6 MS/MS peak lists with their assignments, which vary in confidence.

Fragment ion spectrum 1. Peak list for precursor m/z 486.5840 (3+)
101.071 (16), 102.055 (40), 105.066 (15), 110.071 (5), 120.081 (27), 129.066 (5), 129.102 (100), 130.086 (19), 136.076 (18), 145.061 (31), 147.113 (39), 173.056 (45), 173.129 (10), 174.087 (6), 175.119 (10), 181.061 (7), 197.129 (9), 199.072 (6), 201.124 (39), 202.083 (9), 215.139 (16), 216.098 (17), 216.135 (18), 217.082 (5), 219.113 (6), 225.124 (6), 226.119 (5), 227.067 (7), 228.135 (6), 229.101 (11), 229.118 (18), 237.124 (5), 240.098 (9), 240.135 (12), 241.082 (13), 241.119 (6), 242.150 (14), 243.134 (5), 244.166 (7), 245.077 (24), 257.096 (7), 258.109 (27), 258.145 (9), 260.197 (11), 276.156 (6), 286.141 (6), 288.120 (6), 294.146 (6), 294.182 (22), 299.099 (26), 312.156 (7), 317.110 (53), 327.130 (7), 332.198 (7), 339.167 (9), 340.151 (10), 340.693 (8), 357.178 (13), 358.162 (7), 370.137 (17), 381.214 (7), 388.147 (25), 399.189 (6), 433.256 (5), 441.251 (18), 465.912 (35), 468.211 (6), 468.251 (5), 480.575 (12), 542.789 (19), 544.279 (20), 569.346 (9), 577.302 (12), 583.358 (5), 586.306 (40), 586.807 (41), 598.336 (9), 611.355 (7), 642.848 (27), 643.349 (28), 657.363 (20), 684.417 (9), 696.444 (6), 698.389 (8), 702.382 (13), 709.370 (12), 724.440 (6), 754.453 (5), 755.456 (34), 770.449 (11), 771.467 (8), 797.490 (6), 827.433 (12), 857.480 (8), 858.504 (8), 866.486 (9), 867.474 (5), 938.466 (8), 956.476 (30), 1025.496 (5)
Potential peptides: {"(ac)-ELSKEEEKFFK with an M+2 precursor": "secure, 99%"}
Theoretical neutral mass: 1454.7293 Da; Bond coverage: 10 of 10
Fragment ions: 129.10 [y1-H2O], 586.81 [y9²⁺ iso1], 586.31 [y9²⁺], 102.06 [E immonium], 147.11 [y1], 956.48 [y7], 643.35 [y10²⁺ iso1], 642.85 [y10²⁺], 120.08 [F immonium], 294.18 [y2], 542.79 [y8²⁺], 130.09 [y1-NH3], 441.25 [y3], 577.30 [y9-H2O²⁺], 827.43 [y6], 569.35 [y4], 698.39 [y5], 340.69 [y5-H2O²⁺], 938.47 [y7-H2O]

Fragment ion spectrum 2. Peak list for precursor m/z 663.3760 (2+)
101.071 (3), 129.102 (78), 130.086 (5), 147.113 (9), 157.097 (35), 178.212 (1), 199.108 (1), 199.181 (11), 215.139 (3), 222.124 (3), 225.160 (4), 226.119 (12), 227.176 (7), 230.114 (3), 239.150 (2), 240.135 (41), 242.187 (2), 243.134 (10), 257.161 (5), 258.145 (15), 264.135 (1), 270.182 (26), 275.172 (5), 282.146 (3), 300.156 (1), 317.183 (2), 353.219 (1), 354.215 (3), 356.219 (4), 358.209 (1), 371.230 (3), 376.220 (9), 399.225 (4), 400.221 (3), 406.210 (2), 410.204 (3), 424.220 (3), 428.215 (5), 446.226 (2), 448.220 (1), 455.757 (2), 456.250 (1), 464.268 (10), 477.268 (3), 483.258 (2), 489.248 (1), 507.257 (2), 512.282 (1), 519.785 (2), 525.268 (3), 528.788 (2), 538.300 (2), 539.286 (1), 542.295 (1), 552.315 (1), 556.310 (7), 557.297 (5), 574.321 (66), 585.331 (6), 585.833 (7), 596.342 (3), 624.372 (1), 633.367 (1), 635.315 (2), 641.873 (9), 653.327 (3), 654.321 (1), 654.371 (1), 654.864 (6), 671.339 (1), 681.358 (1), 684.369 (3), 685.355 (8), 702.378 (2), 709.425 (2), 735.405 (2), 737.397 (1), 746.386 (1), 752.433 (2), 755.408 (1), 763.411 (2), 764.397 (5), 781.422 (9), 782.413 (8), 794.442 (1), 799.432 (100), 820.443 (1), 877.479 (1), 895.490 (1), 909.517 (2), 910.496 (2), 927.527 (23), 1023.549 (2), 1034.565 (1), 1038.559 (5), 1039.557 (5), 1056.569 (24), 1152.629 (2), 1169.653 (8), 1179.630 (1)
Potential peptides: {"(ac)-IIEKPQPTTQK with an M+1 precursor": "probable, 90%"}
Theoretical neutral mass: 1323.7398 Da; Bond coverage: 10 of 10
Fragment ions: 799.43 [y7], 129.10 [y1-H2O], 574.32 [y5], 1056.57 [y9], 927.53 [y8], 258.15 [y2-NH3], 226.12 [PQ internal], 464.27 [y8²⁺], 243.13 [IE internal], 376.22 [y3], 147.11 [y1], 781.42 [y7-H2O], 1169.65 [y10], 782.41 [y7-NH3], 685.36 [y6-NH3], 556.31 [y5-H2O], 585.83 [y10²⁺ iso1], 654.86 [precursor-NH3²⁺ iso1], 585.33 [y10²⁺], 428.22 [QPTT internal], 130.09 [y1-NH3], 275.17 [y2], 257.16 [y2-H2O], 1039.56 [y9-H2O iso1], 557.30 [y5-NH3], 1038.56 [y9-H2O], 371.23 [IEK internal], 400.22 [y7²⁺], 424.22 [PQPT internal], 684.37 [y6-H2O], 653.33 [PQPTTQ internal], 477.27 [y4], 230.11 [TQ internal], 525.27 [PQPTT internal], 215.14 [IE-CO internal], 101.07 [Q immonium], 282.15 [PTT-H2O internal], 354.22 [KPQ internal], 702.38 [y6], 528.79 [y9²⁺], 483.26 [EKPQ internal], 910.50 [y8-NH3], 519.79 [y9-H2O²⁺], 455.76 [y8-NH3²⁺], 909.52 [y8-H2O], 1152.63 [y10-NH3], 654.37 [precursor-NH3²⁺], 300.16 [PTT internal], 353.22 [IEK-H2O internal], 199.11 [PT internal], 654.32 [PQPTTQ internal iso1], 358.21 [y3-H2O]

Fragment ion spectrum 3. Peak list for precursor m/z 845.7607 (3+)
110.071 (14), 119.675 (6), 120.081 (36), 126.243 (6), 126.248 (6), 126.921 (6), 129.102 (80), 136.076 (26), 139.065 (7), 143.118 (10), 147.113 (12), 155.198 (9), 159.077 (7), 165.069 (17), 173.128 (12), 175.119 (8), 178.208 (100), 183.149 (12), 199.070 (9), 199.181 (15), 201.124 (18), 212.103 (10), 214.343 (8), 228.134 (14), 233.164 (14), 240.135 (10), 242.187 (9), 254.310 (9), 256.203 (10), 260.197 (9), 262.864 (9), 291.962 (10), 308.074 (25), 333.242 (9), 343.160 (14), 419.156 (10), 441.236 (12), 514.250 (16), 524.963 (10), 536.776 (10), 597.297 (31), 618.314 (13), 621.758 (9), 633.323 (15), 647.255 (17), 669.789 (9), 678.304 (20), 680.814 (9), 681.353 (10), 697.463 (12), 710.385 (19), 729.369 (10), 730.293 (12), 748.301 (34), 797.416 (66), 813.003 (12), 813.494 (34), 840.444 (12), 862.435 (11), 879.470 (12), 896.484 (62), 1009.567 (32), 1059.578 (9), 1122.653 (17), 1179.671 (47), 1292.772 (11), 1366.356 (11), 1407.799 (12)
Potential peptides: {"M(ox)C(cam)PIETPEGPNIGLIVSLATYSR with an M+1 precursor": "probable, 90%"}
Theoretical neutral mass: 2533.2556 Da; Bond coverage: 12 of 22
Fragment ions: 797.42 [y7], 896.48 [y8], 1179.67 [y11], 748.30 [b6], 1009.57 [y9], 597.30 [y5], 136.08 [Y immonium], 308.07 [b2], 710.39 [y6], 1122.65 [y10], 647.26 [b5], 441.24 [PIET internal], 730.29 [b6-H2O], 1292.77 [y12], 175.12 [y1]

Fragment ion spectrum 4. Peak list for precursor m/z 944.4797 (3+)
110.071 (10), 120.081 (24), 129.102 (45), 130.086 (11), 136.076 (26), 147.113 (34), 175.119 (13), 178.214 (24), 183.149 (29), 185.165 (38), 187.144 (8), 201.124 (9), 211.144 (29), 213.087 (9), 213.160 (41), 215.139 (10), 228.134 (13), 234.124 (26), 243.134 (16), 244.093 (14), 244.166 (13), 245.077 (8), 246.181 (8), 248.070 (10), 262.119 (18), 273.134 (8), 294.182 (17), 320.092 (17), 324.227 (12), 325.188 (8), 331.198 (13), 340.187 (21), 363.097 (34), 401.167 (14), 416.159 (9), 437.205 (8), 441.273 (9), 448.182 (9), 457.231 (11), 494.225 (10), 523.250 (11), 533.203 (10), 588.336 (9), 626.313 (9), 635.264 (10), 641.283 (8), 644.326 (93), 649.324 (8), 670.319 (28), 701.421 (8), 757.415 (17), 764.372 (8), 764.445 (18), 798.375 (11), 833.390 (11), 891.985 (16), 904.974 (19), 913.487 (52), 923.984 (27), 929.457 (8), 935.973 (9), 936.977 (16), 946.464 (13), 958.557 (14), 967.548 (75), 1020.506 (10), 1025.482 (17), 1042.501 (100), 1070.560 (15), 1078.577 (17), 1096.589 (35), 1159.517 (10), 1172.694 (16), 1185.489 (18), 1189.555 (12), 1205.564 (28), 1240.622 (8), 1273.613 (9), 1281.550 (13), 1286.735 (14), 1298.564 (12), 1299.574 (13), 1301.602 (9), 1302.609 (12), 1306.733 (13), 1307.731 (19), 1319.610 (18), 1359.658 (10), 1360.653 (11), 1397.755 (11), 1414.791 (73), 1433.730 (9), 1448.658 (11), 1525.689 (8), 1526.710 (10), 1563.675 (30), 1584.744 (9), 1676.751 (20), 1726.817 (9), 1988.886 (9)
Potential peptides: {"NFGEW(ox)KYEDLINPIEPIIPSESPK": "secure, 99%"}
Theoretical neutral mass: 2830.4065 Da; Bond coverage: 12 of 23
Fragment ions: 644.33 [y6], 967.55 [y9], 129.10 [y1-H2O], 1096.59 [y10], 147.11 [y1], 234.12 [a2], 136.08 [Y immonium], 120.08 [F immonium], 340.19 [PIE internal], 1307.73 [y12 iso1], 262.12 [b2], 1185.49 [b9], 1078.58 [y10-H2O], 757.42 [y7], 401.17 [PSES internal], 244.17 [y2], 1299.57 [b10 iso1], 1306.73 [y12], 1281.55 [b10-NH3], 331.20 [y3], 324.23 [PII internal], 1298.56 [b10], 130.09 [y1-NH3], 1526.71 [b12 iso1], 626.31 [y6-H2O], 448.18 [b4], 1525.69 [b12], 325.19 [INP internal]

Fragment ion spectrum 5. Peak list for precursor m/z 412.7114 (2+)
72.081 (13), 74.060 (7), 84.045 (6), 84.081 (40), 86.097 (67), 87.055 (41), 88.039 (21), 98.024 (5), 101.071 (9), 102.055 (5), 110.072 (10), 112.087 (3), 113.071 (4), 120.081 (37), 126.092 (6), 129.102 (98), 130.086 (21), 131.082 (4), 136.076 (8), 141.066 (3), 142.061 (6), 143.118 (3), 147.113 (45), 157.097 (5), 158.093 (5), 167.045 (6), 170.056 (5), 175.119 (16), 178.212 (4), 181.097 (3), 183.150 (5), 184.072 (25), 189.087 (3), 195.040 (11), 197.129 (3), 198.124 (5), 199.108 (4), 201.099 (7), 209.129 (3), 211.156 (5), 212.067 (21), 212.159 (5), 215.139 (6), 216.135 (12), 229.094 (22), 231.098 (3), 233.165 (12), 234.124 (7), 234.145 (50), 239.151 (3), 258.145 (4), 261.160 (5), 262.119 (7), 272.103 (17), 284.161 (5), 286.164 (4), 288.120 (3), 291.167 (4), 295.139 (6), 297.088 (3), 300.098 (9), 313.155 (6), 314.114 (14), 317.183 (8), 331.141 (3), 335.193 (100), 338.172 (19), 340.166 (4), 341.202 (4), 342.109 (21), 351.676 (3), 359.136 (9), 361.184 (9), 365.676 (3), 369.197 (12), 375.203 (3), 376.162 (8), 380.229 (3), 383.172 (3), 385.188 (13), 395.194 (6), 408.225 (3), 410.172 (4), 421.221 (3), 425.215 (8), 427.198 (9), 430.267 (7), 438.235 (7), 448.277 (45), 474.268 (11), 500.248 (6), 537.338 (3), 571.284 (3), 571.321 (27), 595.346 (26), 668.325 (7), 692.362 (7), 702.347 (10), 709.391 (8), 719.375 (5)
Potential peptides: {"NNFITSK with an M+1 precursor": "uncertain, 55%", "N(deam)NFITSK": "outside chance, 25%", "NN(deam)FITSK": "outside chance, 5%"}
Fragment ions, taking the likeliest candidate: 335.19 [y3], 129.10 [y1-H2O], 86.10 [L/I immonium], 234.15 [y2], 448.28 [y4], 147.11 [y1], 87.06 [a1], 84.08 [K-NH3 immonium], 120.08 [F immonium], 595.35 [y5], 229.09 [b2], 212.07 [b2-NH3], 130.09 [y1-NH3], 233.17 [FI-CO internal], 216.14 [y2-H2O], 359.14 [b3-NH3], 709.39 [y6], 317.18 [y3-H2O], 376.16 [b3], 430.27 [y4-H2O], 74.06 [T immonium], 234.12 [NF-CO internal], 201.10 [a2], 692.36 [y6-NH3], 262.12 [NF internal], 215.14 [IT internal], 261.16 [FI internal], 189.09 [TS internal], 375.20 [NFI internal], 197.13 [IT-H2O internal]

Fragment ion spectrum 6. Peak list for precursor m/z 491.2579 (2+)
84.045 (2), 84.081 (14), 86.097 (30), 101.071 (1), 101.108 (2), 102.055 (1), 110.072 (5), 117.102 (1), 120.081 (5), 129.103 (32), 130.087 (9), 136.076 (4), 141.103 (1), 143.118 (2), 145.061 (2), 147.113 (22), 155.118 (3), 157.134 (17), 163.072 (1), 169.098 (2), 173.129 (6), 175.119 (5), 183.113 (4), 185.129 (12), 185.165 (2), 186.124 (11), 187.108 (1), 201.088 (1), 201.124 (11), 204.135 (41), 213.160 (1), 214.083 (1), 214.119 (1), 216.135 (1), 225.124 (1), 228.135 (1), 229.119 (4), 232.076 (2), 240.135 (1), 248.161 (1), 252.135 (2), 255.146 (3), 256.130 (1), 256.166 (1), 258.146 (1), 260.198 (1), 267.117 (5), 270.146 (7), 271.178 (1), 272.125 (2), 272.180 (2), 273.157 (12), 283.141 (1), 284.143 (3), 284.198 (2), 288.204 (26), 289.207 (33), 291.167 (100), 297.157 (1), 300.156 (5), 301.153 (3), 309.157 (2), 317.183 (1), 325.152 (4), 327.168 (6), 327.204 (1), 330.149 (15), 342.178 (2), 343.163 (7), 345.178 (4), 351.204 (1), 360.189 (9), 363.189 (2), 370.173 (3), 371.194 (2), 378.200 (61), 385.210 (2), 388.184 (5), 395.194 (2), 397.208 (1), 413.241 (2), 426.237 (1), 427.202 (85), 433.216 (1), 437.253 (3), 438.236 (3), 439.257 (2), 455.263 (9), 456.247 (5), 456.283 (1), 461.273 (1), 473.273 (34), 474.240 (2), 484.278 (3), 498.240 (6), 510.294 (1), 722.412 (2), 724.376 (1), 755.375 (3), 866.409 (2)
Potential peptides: {"(ac)-IAAT(ph)IVSGK": "secure, 98%"}
Theoretical neutral mass: 980.4944 Da; Bond coverage: 4 of 8
Fragment ions: 291.17 [y3], 204.14 [y2], 129.10 [y1-H2O], 86.10 [L/I immonium], 147.11 [y1], 84.08 [K-NH3 immonium], 273.16 [y3-H2O], 186.12 [y2-H2O], 130.09 [y1-NH3], 755.38 [y7], 101.11 [K immonium], 187.11 [y2-NH3]

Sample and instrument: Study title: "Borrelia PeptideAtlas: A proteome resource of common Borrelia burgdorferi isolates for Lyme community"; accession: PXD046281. The origin of the sample is Borreliella burgdorferi. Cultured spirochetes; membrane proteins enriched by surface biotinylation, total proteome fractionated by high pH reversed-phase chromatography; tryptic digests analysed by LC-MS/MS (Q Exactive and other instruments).